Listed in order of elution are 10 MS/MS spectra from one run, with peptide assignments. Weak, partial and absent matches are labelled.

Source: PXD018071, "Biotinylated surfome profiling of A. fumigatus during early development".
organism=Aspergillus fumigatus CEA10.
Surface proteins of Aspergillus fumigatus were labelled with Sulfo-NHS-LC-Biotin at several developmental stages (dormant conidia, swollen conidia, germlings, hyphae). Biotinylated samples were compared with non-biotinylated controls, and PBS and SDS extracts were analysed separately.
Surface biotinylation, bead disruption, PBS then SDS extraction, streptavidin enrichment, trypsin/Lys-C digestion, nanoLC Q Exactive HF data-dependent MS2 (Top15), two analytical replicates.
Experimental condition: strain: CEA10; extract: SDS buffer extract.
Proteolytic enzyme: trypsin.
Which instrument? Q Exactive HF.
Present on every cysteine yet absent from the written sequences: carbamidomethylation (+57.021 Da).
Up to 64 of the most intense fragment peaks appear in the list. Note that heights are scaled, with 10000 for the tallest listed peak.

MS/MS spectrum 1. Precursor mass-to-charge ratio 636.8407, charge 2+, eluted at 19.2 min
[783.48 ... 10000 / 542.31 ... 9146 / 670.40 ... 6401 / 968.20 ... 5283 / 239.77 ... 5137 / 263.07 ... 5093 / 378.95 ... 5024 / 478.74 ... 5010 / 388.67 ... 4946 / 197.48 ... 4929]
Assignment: DM(+15.99)AGVLKPQAAR
Match confidence: 0.90
Molecular formula: C53H93N17O17S
Intensity explained: 50%
Protein: Pyruvate carboxylase (KXV57_001557, A0A8H4IDC9)
Labelled peaks: 783.48 [y7], 542.31 [y5], 670.40 [y6], 263.07 [b2]

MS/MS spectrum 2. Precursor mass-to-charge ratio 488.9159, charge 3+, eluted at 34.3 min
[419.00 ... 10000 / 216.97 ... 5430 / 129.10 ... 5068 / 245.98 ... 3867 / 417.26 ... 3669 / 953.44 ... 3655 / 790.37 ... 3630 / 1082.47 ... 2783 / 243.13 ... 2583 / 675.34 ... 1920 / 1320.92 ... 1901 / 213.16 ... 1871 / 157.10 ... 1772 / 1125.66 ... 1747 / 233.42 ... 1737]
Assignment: IGVLEYDEEKGGR
Match confidence: 0.90
Molecular formula: C63H101N17O23
Intensity explained: 30%
Protein: 40S ribosomal protein S19 (RPS19, A0A229Y203)
Labelled peaks: 417.26 [y4], 953.44 [y8], 790.37 [y7], 1082.47 [y9], 675.34 [y6]

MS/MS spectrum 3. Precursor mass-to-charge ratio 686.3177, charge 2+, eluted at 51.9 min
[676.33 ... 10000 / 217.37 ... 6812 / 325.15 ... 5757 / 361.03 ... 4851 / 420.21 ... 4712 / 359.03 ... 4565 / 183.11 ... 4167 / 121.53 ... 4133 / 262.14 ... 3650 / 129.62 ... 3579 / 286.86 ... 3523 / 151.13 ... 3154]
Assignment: (-17.03)-QVNQGWGAQTGDK
Match confidence: 0.90
Molecular formula: C58H86N18O21
Intensity explained: 48%
Protein: Hyaluronan/mRNA-binding protein domain-containing protein (KXV57_006354, A0A229WMU7)
Labelled peaks: 676.33 [y7], 325.15 [b3], 420.21 [y4], 183.11 [a2], 262.14 [y2]

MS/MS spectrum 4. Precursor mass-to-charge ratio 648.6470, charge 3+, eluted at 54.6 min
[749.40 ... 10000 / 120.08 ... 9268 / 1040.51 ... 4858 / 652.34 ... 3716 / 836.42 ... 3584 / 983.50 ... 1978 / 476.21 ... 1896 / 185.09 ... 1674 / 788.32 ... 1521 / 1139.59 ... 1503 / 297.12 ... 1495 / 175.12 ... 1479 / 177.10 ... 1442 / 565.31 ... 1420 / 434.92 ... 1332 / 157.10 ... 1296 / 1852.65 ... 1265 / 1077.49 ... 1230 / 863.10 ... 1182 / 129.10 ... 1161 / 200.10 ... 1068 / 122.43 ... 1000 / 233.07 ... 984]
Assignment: QANFEGSAVGFSPSYQVR
Match confidence: 0.99
Molecular formula: C86H126N24O28
Intensity explained: 85%
Protein: 3-methylcrotonyl-CoA carboxylase subunit alpha (MccA) (KXV57_004123, A0A9P8NIW8)
Labelled peaks: 749.40 [y6], 120.08 [imm(F)], 1040.51 [y9], 652.34 [y5], 836.42 [y7], 983.50 [y8], 476.21 [int(PSYQ)], 185.09 [int(SP)], 788.32 [b8-NH3], 1139.59 [y10], 297.12 [b3-NH3], 175.12 [y1], 565.31 [y4], 157.10 [int(VG)], 129.10 [int(VG-CO)], 200.10 [b2]

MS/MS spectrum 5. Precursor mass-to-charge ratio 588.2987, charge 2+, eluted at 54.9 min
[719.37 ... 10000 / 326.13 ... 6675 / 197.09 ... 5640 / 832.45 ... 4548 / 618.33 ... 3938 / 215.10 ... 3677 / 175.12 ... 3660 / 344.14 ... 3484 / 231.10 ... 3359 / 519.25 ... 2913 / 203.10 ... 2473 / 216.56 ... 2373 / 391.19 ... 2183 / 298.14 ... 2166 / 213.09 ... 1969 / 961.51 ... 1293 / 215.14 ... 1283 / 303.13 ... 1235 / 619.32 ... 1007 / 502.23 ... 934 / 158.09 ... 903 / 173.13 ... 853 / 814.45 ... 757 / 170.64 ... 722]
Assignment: (+42.01)-ATELTVQSER
Match confidence: 0.99
Molecular formula: C48H82N14O20
Intensity explained: 86%
Protein: Ribosomal 40S subunit protein S11A (RPS11A, A0A229YA18)
Labelled peaks: 719.37 [y6], 326.13 [b3-H2O], 197.09 [b2-H2O], 832.45 [y7], 618.33 [y5], 215.10 [b2], 175.12 [y1], 344.14 [b3], 231.10 [int(TE)], 519.25 [y4], 203.10 [int(TE-CO)], 391.19 [y3], 213.09 [int(TE-H2O)], 215.14 [int(LT)], 502.23 [y4-NH3], 158.09 [y1-NH3], 814.45 [y7-H2O]

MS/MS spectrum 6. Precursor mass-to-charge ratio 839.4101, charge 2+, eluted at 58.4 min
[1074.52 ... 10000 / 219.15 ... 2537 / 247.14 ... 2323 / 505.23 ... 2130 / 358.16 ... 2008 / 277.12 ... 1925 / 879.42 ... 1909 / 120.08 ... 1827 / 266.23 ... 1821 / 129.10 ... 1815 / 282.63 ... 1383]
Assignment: VFEEVPAPFTQEER
Match confidence: 0.60
Next best: something else (0.40)
Labelled peaks: 1074.52 [y9], 219.15 [a2], 247.14 [b2], 505.23 [b4], 277.12 [int(FE)], 120.08 [imm(F)]

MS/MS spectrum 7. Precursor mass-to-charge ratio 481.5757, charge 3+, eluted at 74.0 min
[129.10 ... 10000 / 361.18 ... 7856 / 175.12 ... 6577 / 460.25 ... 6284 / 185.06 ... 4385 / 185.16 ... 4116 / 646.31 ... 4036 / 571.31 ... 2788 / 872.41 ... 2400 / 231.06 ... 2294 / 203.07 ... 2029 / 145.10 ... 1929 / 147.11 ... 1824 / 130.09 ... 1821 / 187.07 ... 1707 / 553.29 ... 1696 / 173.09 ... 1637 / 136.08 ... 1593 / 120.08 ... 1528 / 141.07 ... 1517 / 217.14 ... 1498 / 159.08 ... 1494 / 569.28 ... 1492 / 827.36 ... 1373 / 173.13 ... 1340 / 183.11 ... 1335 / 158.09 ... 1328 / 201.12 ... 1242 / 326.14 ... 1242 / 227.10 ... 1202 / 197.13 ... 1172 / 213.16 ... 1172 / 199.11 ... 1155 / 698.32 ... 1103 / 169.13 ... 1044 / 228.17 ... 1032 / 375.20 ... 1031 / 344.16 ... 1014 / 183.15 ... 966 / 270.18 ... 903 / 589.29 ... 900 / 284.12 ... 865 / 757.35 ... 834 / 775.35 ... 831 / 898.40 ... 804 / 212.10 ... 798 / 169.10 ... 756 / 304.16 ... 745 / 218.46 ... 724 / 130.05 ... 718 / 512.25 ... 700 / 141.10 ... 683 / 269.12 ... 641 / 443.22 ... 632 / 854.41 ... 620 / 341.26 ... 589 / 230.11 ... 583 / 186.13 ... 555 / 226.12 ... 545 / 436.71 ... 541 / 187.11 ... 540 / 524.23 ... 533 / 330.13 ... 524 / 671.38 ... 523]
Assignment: DDVKLPEGEVGER
Match confidence: 0.99
Molecular formula: C60H99N17O24
Intensity explained: 47%
Protein: Eukaryotic translation initiation factor 5A (ANB1, A0A229Y8R4)
Labelled peaks: 361.18 [y3], 175.12 [y1], 460.25 [y4], 646.31 [y6], 571.31 [b5], 872.41 [y8], 231.06 [b2], 203.07 [a2], 187.07 [int(EG)], 553.29 [b5-H2O], 159.08 [int(EG-CO)], 158.09 [y1-NH3], 227.10 [int(PE)], 199.11 [int(PE-CO)], 228.17 [int(VK)], 344.16 [y3-NH3], 589.29 [y5], 284.12 [int(PEG)], 757.35 [y7-H2O], 775.35 [y7], 304.16 [y2], 443.22 [y4-NH3], 341.26 [int(VKL)], 436.71 [y8++], 330.13 [b3]

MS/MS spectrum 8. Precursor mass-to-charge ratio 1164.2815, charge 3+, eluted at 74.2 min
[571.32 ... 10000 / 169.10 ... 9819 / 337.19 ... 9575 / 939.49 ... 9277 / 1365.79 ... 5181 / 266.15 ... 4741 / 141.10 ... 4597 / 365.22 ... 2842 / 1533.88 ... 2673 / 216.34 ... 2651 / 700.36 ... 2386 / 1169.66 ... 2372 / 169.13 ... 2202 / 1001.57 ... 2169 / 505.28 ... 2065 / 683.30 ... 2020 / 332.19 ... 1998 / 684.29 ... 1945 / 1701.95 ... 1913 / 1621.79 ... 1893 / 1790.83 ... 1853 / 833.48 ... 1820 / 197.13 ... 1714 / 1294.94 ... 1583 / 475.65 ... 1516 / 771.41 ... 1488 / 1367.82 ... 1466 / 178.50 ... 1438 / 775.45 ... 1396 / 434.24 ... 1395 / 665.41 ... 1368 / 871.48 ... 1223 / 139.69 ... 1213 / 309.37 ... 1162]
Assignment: KPAVAPTPAPAPAPVPAPAPAPAEEQQPAAEPAAGQK
Match confidence: 0.90
Molecular formula: C157H248N42O48
Intensity explained: 82%
Protein: RNA polymerase II degradation factor 1 (KXV57_007049, A0A8H4HSN5)
Labelled peaks: 571.32 [y6], 169.10 [int(PA)], 337.19 [int(PAPA)], 939.49 [y10], 1365.79 [b15], 266.15 [int(PAP)], 141.10 [int(PA-CO)], 365.22 [int(PAPV)], 1533.88 [b17], 700.36 [y7], 1169.66 [b13], 169.13 [int(PV-CO)], 1001.57 [b11], 505.28 [int(PAPAPA)], 683.30 [int(PAEEQQ)], 332.19 [y3], 1701.95 [b19], 1621.79 [y16], 833.48 [b9], 197.13 [int(PV)], 771.41 [y8], 665.41 [b7]

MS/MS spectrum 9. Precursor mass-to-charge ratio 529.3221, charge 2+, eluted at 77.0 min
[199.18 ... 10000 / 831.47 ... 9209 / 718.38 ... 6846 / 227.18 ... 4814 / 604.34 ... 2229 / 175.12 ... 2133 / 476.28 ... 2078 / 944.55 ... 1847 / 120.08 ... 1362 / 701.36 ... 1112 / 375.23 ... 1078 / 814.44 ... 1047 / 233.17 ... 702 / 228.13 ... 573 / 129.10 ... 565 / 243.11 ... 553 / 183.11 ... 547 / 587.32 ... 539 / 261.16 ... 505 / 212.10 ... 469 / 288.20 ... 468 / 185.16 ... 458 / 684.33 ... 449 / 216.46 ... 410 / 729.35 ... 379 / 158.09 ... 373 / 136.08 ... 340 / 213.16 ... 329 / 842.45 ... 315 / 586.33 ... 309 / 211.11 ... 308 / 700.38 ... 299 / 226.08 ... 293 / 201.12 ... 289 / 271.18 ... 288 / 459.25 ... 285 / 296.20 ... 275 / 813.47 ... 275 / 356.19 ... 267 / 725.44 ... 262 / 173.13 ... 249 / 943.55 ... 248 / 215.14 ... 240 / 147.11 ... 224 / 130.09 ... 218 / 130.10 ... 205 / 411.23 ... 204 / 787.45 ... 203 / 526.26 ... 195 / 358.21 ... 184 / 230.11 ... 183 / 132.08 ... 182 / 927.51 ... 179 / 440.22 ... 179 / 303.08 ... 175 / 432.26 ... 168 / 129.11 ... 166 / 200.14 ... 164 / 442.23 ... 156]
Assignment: ILLNQTSLR
Match confidence: 0.99
Molecular formula: C46H84N14O14
Intensity explained: 83%
Labelled peaks: 199.18 [a2], 831.47 [y7], 718.38 [y6], 227.18 [b2], 604.34 [y5], 175.12 [y1], 476.28 [y4], 944.55 [y8], 701.36 [y6-NH3], 375.23 [y3], 814.44 [y7-NH3], 228.13 [int(LN)], 243.11 [int(NQ)], 183.11 [int(SL-H2O)], 587.32 [y5-NH3], 212.10 [int(QT-H2O)], 288.20 [y2], 158.09 [y1-NH3], 586.33 [y5-H2O], 700.38 [y6-H2O], 201.12 [int(SL)], 271.18 [y2-NH3], 459.25 [y4-NH3], 356.19 [int(LNQ)], 173.13 [int(SL-CO)], 358.21 [y3-NH3], 230.11 [int(QT)], 129.11 [imm(R)], 200.14 [int(LN-CO)]

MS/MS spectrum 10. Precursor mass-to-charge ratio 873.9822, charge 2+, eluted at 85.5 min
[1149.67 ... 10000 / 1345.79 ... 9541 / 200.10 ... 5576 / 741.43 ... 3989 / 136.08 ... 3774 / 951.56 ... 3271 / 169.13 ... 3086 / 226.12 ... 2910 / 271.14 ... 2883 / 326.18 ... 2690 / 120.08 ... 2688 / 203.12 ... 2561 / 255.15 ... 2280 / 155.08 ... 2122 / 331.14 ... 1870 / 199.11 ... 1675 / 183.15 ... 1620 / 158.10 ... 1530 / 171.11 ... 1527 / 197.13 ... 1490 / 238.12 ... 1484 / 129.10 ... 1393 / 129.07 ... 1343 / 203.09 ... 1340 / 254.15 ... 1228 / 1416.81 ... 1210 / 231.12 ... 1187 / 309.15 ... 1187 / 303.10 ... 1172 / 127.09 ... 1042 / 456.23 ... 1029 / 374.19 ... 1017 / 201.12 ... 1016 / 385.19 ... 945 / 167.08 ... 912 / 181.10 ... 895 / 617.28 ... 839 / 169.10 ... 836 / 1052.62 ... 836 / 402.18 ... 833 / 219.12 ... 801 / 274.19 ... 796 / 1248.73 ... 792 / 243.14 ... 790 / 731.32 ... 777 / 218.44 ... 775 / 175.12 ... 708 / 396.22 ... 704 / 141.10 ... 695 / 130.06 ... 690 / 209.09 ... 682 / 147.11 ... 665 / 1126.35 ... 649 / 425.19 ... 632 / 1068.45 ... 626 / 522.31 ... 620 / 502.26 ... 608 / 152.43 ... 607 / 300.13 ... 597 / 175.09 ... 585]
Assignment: GAAMAPVPTPLPIQEVR
Match confidence: 0.99
Molecular formula: C78H131N21O22S
Intensity explained: 41%
Protein: LsmAD domain-containing protein (KXV57_008787, A0A229XVJ7)
Labelled peaks: 1149.67 [y10], 1345.79 [y12], 200.10 [b3], 741.43 [y6], 951.56 [y8], 331.14 [b4], 129.07 [b2], 1416.81 [y13], 374.19 [a5], 1052.62 [y9], 402.18 [b5], 274.19 [y2], 1248.73 [y11], 175.12 [y1]